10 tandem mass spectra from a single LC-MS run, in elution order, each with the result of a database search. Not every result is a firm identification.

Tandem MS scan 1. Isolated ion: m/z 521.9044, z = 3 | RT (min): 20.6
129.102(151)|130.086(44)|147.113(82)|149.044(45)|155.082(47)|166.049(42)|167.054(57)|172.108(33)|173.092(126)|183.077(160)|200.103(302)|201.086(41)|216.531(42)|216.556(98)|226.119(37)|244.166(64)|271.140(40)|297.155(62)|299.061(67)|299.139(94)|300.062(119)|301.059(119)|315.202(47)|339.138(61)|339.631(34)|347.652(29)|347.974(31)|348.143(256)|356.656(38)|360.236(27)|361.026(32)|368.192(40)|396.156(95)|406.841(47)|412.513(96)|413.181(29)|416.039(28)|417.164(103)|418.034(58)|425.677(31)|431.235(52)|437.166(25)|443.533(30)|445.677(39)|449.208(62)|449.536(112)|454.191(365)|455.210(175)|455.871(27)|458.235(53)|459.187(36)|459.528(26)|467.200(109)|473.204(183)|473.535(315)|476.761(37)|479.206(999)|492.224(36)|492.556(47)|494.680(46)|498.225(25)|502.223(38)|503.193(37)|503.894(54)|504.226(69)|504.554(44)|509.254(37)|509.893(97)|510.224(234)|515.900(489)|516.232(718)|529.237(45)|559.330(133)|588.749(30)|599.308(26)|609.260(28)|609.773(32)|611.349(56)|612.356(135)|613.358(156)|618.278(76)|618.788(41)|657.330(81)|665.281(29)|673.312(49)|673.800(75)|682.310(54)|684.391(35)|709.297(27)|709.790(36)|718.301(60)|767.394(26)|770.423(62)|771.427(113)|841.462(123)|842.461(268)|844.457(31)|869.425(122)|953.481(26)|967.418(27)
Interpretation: AEQFYRGDAQGRK, carrying a calcium ion in place of two protons (+37.947 Da) at an undetermined site
Confidence in the match: 0.90
Measured neutral mass: 1562.691 Da
Fragment assignments: 129.102 [y1-H2O] | 130.086 [y1-NH3] | 147.113 [y1] | 172.108 [y3-NH3++] | 173.092 [a2] | 183.077 [b2-H2O] | 201.086 [b2] | 347.652 [y6-H2O++] | 348.143 [y6-NH3++] | 356.656 [y6++] | 360.236 [y3] | 455.210 [y11+++] | 459.187 [b4-NH3] | 494.680 [b8-NH3++] | 498.225 [y12+++] | 503.193 [b8++] | 515.900 [prec-H2O+++] | 516.232 [prec-NH3+++] | 559.330 [y5] | 609.773 [y10-NH3++] | 618.278 [y10++] | 673.312 [y11-H2O++] | 673.800 [y11-NH3++] | 682.310 [y11++] | 709.297 [b12++]

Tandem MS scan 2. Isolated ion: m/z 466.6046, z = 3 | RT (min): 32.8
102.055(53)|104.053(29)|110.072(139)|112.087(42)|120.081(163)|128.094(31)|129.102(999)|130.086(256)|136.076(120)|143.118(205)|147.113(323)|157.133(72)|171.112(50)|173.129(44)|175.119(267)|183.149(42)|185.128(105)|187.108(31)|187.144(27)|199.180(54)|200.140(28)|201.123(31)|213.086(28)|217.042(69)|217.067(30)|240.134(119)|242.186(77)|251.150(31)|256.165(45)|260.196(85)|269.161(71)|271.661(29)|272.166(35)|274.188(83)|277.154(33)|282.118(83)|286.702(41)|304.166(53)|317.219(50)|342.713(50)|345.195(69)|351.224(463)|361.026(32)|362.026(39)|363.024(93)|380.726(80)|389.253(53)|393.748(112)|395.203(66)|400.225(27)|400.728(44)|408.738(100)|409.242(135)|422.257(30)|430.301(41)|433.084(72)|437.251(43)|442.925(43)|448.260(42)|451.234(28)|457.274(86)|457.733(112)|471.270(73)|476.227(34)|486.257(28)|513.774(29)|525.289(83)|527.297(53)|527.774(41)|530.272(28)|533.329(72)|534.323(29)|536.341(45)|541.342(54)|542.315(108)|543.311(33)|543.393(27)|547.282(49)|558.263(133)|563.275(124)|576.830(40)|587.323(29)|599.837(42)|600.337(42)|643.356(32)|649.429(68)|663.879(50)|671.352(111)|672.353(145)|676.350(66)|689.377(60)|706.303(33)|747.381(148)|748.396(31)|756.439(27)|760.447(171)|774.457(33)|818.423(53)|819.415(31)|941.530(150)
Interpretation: AKEKPDGELLGIK
Confidence in the match: 0.99
Modifications: none | Molecular formula: C62H108N16O20 | Measured neutral mass: 1396.792 Da | Residues the ladder does not order: E3-K4, P5-E8
Fragment assignments: 102.055 [immonium E] | 129.102 [y1-H2O] | 130.086 [y1-NH3] | 147.113 [y1] | 200.140 [b2] | 242.186 [y2-H2O] | 260.196 [y2] | 269.161 [b5-NH3++] | 317.219 [y3] | 400.225 [y11+++] | 430.301 [y4] | 442.925 [y12+++] | 457.274 [b4] | 471.270 [y9++] | 543.393 [y5] | 599.837 [y11++] | 600.337 [y11++ iso1] | 663.879 [y12++] | 941.530 [y9]

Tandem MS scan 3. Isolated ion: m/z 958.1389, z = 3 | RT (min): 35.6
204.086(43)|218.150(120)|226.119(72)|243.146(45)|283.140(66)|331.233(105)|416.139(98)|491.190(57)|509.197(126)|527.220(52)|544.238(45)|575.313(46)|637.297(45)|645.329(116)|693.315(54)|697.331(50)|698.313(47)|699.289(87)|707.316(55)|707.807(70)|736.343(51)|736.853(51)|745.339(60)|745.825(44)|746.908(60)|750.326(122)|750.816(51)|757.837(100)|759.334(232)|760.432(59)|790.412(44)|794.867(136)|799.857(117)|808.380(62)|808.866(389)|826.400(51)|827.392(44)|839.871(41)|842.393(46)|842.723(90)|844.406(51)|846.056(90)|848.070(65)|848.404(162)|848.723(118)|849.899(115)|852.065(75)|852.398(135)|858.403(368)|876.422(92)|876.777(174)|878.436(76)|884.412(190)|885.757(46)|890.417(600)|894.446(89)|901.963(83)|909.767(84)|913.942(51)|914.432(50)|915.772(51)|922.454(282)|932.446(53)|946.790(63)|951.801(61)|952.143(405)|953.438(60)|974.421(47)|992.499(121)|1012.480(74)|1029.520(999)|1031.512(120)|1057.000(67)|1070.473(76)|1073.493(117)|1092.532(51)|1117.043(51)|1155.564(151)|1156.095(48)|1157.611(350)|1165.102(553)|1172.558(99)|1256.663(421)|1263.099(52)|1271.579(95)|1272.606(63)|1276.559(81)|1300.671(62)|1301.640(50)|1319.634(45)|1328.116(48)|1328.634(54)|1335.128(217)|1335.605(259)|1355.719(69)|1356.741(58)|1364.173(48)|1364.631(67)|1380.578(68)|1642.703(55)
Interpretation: EDGNKPGKEDGN(-nh3)GVHVVKPGDTVNDIAK
Confidence in the match: 0.35
Other possibilities: none of these (prob. 0.65)
Measured neutral mass: 2871.395 Da
Fragment assignments: 218.150 [y2] | 243.146 [internal NK] | 331.233 [y3] | 416.139 [b4] | 527.220 [b10-NH3++] | 544.238 [b5] | 698.313 [b7] | 746.908 [y14++] | 750.326 [b15-H2O++] | 750.816 [b15-NH3++] | 759.334 [b15++] | 760.432 [y7] | 799.857 [b16-H2O++] | 808.380 [b8-H2O] | 808.866 [b16++] | 826.400 [b8] | 849.899 [b17-NH3++] | 858.403 [b17++] | 876.777 [y26+++] | 901.963 [y18++] | 913.942 [b18-NH3++] | 922.454 [b18++] | 952.143 [prec-H2O+++] | 1012.480 [y10-NH3] | 1029.520 [y10] | 1057.000 [b21++] | 1070.473 [b10] | 1156.095 [y23-H2O++] | 1157.611 [y11] | 1165.102 [y23++] | 1256.663 [y12] | 1263.099 [b25-NH3++] | 1271.579 [b25++] | 1319.634 [b26-NH3++] | 1328.116 [b26++] | 1380.578 [b14]

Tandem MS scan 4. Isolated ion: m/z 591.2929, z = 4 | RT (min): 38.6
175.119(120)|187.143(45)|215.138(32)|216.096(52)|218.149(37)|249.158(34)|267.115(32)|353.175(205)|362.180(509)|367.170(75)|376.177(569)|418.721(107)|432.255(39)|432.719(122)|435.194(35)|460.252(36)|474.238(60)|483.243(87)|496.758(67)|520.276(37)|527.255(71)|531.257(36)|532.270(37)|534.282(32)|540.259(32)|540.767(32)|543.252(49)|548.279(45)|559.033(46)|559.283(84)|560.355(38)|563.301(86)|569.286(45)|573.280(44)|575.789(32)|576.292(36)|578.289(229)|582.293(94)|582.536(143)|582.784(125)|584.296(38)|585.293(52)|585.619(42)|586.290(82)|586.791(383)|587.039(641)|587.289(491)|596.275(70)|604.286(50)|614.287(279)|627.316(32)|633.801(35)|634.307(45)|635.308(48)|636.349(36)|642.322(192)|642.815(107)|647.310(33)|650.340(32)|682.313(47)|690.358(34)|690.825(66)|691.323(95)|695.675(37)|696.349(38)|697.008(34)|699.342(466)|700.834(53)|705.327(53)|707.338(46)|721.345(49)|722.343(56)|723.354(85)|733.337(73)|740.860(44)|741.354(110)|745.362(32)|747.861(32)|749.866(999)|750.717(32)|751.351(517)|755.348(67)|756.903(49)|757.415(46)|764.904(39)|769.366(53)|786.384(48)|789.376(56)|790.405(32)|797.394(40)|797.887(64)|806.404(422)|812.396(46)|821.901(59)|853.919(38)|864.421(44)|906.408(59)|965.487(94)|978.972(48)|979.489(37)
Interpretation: EERQAHLTNQYMQR(me)MASVR
Confidence in the match: 0.85
Other possibilities: none of these (prob. 0.15)
Modifications: methylation on R14 | Molecular formula: C97H160N34O31S2 | Measured neutral mass: 2361.142 Da | Residues the ladder does not order: E2-Q4, M12-R14, A16-S17
Fragment assignments: 175.119 [y1] | 187.143 [internal LT-CO] | 215.138 [internal LT] | 216.096 [internal TN] | 367.170 [b6-H2O++] | 376.177 [b6++] | 432.255 [y4] | 432.719 [b7++] | 474.238 [b8-H2O++] | 483.243 [b8++] | 496.758 [y8++] | 531.257 [b9-H2O++] | 540.259 [b9++] | 543.252 [b4] | 559.033 [y18++++] | 559.283 [y18++++ iso1] | 563.301 [y5] | 569.286 [y9-H2O++] | 578.289 [y9++] | 586.290 [a5] | 586.791 [prec-H2O++++] | 587.039 [prec-NH3++++] | 587.289 [prec-NH3++++ iso1] | 596.275 [b5-H2O] | 604.286 [b10++] | 614.287 [b5] | 633.801 [y10-NH3++] | 634.307 [y10-NH3++ iso1] | 642.322 [y10++] | 690.825 [y11-NH3++] | 691.323 [y11-NH3++ iso1] | 697.008 [b17+++] | 699.342 [y11++] | 723.354 [a6] | 733.337 [b6-H2O] | 740.860 [y12-H2O++] | 741.354 [y12-NH3++] | 749.866 [y12++] | 751.351 [b6] | 797.394 [y13-H2O++] | 797.887 [y13-NH3++] | 806.404 [y13++] | 864.421 [b7] | 965.487 [b8]

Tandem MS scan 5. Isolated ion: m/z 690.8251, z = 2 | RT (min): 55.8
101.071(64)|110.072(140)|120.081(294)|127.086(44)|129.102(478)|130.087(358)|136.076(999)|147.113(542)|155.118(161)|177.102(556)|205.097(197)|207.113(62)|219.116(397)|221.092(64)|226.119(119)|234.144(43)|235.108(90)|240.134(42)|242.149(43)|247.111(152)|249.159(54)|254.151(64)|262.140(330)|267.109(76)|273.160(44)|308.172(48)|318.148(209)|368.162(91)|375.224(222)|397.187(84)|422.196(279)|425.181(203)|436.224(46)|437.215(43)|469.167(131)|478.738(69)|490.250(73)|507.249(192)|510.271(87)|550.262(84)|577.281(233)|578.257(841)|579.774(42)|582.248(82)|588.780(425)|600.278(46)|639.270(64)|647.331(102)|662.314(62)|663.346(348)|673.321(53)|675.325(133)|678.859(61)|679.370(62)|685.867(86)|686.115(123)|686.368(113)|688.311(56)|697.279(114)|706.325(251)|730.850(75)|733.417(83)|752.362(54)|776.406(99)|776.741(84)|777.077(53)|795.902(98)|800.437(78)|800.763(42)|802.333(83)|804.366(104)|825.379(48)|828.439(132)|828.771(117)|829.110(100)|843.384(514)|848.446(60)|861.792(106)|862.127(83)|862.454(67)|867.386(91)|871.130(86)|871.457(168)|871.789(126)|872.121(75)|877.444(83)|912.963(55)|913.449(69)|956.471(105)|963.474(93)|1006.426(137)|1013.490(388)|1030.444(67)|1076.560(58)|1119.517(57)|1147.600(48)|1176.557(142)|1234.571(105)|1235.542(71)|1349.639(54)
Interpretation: GFYGLHESDLDK
Confidence in the match: 0.99
Modifications: none | Molecular formula: C62H89N15O21 | Measured neutral mass: 1379.636 Da | Residues the ladder does not order: none
Fragment assignments: 110.072 [immonium H] | 120.081 [immonium F] | 129.102 [y1-H2O] | 130.087 [y1-NH3] | 136.076 [immonium Y] | 147.113 [y1] | 177.102 [a2] | 205.097 [b2] | 221.092 [internal YG] | 262.140 [y2] | 267.109 [internal HE] | 308.172 [internal GLH] | 368.162 [b3] | 375.224 [y3] | 397.187 [a4] | 422.196 [y7++] | 425.181 [b4] | 437.215 [internal GLHE] | 469.167 [internal HESD] | 478.738 [y8++] | 490.250 [y4] | 507.249 [y9++] | 577.281 [y5] | 579.774 [y10-H2O++] | 588.780 [y10++] | 647.331 [a6] | 662.314 [y11++] | 675.325 [b6] | 688.311 [y6-H2O] | 706.325 [y6] | 804.366 [b7] | 825.379 [y7-H2O] | 843.384 [y7] | 956.471 [y8] | 1006.426 [b9] | 1013.490 [y9] | 1119.517 [b10] | 1176.557 [y10]

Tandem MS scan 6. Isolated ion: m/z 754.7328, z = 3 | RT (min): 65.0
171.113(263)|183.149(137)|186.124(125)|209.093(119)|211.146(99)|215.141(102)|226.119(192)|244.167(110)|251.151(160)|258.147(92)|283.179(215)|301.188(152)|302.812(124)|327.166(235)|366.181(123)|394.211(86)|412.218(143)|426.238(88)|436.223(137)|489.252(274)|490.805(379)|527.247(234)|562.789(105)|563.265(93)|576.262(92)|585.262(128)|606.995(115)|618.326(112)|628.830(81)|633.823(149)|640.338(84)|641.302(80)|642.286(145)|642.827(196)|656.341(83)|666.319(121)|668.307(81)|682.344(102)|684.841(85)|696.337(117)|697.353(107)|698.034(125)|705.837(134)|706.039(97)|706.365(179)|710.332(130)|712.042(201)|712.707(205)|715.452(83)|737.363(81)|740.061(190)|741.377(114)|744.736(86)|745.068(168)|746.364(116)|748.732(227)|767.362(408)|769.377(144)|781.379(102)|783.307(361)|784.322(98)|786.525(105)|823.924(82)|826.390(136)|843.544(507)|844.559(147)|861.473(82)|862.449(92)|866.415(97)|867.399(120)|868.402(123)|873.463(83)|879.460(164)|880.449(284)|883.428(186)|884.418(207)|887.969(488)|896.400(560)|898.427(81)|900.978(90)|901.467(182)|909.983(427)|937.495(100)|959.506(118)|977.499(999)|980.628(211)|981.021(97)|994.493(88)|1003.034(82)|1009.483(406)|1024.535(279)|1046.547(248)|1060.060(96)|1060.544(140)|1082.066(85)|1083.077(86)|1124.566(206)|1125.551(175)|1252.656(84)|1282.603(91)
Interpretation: VASSVPVENFTIHGGLSRILK, carrying a calcium ion in place of two protons (+37.947 Da) at an undetermined site
Confidence in the match: 0.90
Measured neutral mass: 2261.177 Da
Fragment assignments: 171.113 [b2] | 258.147 [b3] | 327.166 [b4-H2O] | 426.238 [b5-H2O] | 490.805 [y9++] | 698.034 [y19+++] | 710.332 [b13++] | 748.732 [prec-H2O+++] | 767.362 [b15++] | 786.525 [y7] | 843.544 [y8] | 900.978 [y16-H2O++] | 901.467 [y16-NH3++] | 909.983 [y16++] | 959.506 [y17++] | 1003.034 [y18++] | 1046.547 [y19++] | 1082.066 [y20++] | 1282.603 [b12]

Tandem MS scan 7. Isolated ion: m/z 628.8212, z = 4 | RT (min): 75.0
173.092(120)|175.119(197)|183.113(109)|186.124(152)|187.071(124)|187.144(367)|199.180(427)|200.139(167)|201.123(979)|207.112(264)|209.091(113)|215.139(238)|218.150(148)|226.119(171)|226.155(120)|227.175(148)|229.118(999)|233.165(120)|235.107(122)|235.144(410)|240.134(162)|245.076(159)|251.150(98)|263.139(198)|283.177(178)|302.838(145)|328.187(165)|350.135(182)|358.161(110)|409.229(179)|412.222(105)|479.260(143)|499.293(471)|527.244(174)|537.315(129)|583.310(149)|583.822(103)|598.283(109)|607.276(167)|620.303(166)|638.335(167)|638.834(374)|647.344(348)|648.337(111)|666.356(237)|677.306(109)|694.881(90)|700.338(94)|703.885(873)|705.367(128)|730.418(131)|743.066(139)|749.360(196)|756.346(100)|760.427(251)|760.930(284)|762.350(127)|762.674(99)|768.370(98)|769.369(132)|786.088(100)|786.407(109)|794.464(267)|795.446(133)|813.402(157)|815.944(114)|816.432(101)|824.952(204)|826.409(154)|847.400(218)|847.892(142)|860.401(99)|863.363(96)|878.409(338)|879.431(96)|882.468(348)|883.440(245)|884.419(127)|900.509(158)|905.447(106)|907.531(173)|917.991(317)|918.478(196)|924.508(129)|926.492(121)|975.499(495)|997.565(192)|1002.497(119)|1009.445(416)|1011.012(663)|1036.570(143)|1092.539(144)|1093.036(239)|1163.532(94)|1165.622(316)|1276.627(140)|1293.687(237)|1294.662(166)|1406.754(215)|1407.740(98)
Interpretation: VEVYADADEILQEEIKEYKAR isolated at M+1
Confidence in the match: 0.99
Modifications: none | Molecular formula: C111H175N27O39 | Measured neutral mass: 2511.256 Da (M+1 peak) | Residues the ladder does not order: V1-E2, Y18-A20
Fragment assignments: 175.119 [y1] | 187.071 [internal AD] | 199.180 [internal IL-CO] | 200.139 [internal KA] | 201.123 [a2] | 207.112 [internal YA-CO] | 227.175 [internal IL] | 229.118 [b2] | 235.107 [internal YA] | 235.144 [internal VY-CO] | 245.076 [internal DE] | 263.139 [internal VY] | 328.187 [b3] | 350.135 [internal YAD] | 358.161 [internal DEI] | 537.315 [y4] | 583.310 [y9++] | 638.335 [y10-H2O++] | 638.834 [y10-NH3++] | 647.344 [y10++] | 648.337 [y5-H2O] | 666.356 [y5] | 677.306 [b6] | 694.881 [y11-H2O++] | 703.885 [y11++] | 760.427 [y12++] | 760.930 [y12++ iso1] | 794.464 [y6] | 815.944 [y13-H2O++] | 816.432 [y13-NH3++] | 824.952 [y13++] | 863.363 [b8] | 882.468 [y14++] | 907.531 [y7] | 917.991 [y15++] | 975.499 [y16++] | 1002.497 [y17-NH3++] | 1011.012 [y17++] | 1036.570 [y8] | 1092.539 [y18++] | 1093.036 [y18++ iso1] | 1165.622 [y9] | 1293.687 [y10] | 1406.754 [y11]

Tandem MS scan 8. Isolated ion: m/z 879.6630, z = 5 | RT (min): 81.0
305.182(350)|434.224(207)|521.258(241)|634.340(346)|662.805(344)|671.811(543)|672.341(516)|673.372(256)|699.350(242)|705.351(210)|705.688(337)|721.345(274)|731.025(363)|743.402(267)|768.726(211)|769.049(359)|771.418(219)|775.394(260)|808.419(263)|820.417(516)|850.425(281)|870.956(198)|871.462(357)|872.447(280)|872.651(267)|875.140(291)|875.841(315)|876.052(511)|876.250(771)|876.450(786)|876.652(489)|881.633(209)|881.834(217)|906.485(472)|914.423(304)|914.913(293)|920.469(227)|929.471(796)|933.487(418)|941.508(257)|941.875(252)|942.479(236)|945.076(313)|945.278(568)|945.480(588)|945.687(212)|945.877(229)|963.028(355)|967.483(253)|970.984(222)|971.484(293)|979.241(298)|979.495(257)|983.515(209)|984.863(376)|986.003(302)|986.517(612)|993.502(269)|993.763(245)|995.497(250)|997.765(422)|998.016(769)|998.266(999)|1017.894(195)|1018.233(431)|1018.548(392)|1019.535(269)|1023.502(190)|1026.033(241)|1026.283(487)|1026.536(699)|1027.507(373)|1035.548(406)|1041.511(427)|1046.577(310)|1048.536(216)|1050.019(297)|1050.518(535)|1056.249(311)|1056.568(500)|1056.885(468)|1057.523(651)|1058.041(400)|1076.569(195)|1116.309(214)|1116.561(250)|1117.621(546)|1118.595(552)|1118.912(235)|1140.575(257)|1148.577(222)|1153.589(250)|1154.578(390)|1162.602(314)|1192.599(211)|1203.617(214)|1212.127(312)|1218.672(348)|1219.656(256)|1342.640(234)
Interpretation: EYIGHRDGIWDVSVTRTQPIVLGTASADHTALLWSIETGK isolated at M+1
Confidence in the match: 0.90
Modifications: none | Molecular formula: C196H306N54O61 | Measured neutral mass: 4393.279 Da (M+1 peak) | Residues the ladder does not order: E1-I9, W10-D11, S13-T17, P19-I20, G23-H29, S35-I36, T38-K40
Fragment assignments: 305.182 [y3] | 434.224 [y4] | 521.258 [b9++] | 634.340 [y6] | 662.805 [b11-H2O++] | 671.811 [b11++] | 705.351 [b18+++] | 705.688 [b18+++ iso1] | 721.345 [b12++] | 775.394 [b20+++] | 808.419 [b21+++] | 820.417 [y7] | 876.052 [prec-NH3^5] | 876.250 [prec-NH3^5 iso1] | 876.450 [prec-NH3^5 iso2] | 876.652 [prec-NH3^5 iso3] | 920.469 [y18-H2O++] | 929.471 [y18++] | 984.863 [y28+++] | 986.003 [y19++] | 993.502 [b17++] | 1017.894 [y29+++] | 1018.233 [y29+++ iso1] | 1023.502 [b9-H2O] | 1026.536 [y20-H2O++] | 1035.548 [y20++] | 1041.511 [b9] | 1046.577 [y9] | 1057.523 [b18++] | 1116.561 [b31+++] | 1117.621 [y10] | 1153.589 [b20-H2O++] | 1162.602 [b20++] | 1203.617 [b21-NH3++] | 1212.127 [b21++] | 1218.672 [y11]

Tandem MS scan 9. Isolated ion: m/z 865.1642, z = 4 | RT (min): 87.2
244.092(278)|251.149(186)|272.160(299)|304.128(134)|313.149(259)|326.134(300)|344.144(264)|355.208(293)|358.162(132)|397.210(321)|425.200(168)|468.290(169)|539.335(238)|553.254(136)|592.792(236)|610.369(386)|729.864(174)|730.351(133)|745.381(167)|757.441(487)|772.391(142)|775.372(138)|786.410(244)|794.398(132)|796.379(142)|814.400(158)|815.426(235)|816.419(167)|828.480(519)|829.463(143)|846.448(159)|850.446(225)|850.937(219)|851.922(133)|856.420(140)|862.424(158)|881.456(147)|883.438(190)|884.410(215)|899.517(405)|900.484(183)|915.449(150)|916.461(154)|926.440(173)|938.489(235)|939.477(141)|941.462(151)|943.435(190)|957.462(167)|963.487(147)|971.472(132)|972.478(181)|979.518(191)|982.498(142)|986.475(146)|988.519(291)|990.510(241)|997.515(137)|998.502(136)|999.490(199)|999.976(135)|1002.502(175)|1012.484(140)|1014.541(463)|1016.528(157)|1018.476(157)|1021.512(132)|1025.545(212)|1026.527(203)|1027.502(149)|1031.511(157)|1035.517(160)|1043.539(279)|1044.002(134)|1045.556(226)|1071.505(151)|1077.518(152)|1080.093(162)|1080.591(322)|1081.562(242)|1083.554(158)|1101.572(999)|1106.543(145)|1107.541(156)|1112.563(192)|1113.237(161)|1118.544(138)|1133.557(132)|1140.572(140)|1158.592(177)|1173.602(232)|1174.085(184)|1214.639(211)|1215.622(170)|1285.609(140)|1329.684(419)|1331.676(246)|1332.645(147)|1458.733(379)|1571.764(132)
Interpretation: EVDVQSLKGSPDEENEEIEDLSDAAFAALHAK isolated at M+1
Confidence in the match: 0.99
Modifications: none | Molecular formula: C147H230N38O58 | Measured neutral mass: 3456.628 Da (M+1 peak) | Residues the ladder does not order: E1-D3, V4-S10, D12-E14, H30-K32
Fragment assignments: 244.092 [internal EN] | 251.149 [internal LH] | 326.134 [b3-H2O] | 344.144 [b3] | 355.208 [y3] | 358.162 [internal IED] | 425.200 [b4-H2O] | 468.290 [y4] | 539.335 [y5] | 553.254 [b5-H2O] | 610.369 [y6] | 729.864 [y14++] | 757.441 [y7] | 786.410 [y15++] | 828.480 [y8] | 850.937 [y16++] | 881.456 [b8-H2O] | 899.517 [y9] | 915.449 [y17++] | 938.489 [b9-H2O] | 939.477 [b9-NH3] | 943.435 [b17++] | 972.478 [y18++] | 997.515 [y10-NH3] | 999.976 [b18++] | 1014.541 [y10] | 1025.545 [b10-H2O] | 1026.527 [b10-NH3] | 1043.539 [b10] | 1083.554 [y11-H2O] | 1101.572 [y11] | 1140.572 [b11] | 1214.639 [y12] | 1329.684 [y13] | 1458.733 [y14]

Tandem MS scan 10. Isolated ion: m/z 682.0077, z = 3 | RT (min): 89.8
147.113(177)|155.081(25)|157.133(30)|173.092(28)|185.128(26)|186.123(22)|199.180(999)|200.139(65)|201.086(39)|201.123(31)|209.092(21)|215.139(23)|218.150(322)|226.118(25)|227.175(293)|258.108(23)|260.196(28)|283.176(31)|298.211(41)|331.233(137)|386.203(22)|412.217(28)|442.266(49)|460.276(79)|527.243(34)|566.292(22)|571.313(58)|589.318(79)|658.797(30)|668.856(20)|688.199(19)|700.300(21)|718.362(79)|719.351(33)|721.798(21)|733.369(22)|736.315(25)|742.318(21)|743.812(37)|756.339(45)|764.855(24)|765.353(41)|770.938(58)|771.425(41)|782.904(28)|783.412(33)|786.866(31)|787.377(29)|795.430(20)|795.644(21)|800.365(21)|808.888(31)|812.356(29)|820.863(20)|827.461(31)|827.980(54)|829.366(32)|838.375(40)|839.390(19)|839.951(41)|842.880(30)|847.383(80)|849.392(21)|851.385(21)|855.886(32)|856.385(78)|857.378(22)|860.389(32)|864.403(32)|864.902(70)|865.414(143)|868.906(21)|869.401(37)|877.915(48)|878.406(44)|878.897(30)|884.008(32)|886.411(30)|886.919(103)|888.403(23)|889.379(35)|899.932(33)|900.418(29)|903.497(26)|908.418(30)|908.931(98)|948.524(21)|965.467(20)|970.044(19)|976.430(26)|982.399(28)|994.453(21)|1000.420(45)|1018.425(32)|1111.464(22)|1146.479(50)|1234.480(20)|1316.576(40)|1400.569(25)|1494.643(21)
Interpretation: LIAEGTVTLQEFEEEIAK with an aluminium ion in place of three protons (+23.958 Da); the site is not settled
Confidence in the match: 0.90
Measured neutral mass: 2043.001 Da
Fragment assignments: 147.113 [y1] | 157.133 [internal IA-CO] | 173.092 [internal AE-CO] | 185.128 [internal IA] | 199.180 [a2] | 200.139 [y2-H2O] | 201.086 [internal AE] | 201.123 [y2-NH3] | 215.139 [internal TL] | 218.150 [y2] | 227.175 [b2] | 258.108 [internal AEG] | 298.211 [b3] | 331.233 [y3] | 442.266 [y4-H2O] | 460.276 [y4] | 571.313 [y5-H2O] | 589.318 [y5] | 718.362 [y6] | 800.365 [y14-H2O++] | 864.902 [y15-H2O++] | 900.418 [y16-H2O++] | 1000.420 [y8-H2O] | 1018.425 [y8] | 1146.479 [y9]

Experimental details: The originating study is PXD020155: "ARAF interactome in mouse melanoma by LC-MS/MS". The sample was sourced from Mus musculus. Conditions of this sample: strain: NRAS-mutated mouse melanoma cells; material: cultured melanoma cells; medium: HAM F-12 with 10% fetal bovine serum; extract: anti-ARAF immunoprecipitation, on-bead tryptic digest. Enzyme used for proteolysis: trypsin. Precursors were fragmented using HCD; instrument: Q Exactive HF-X.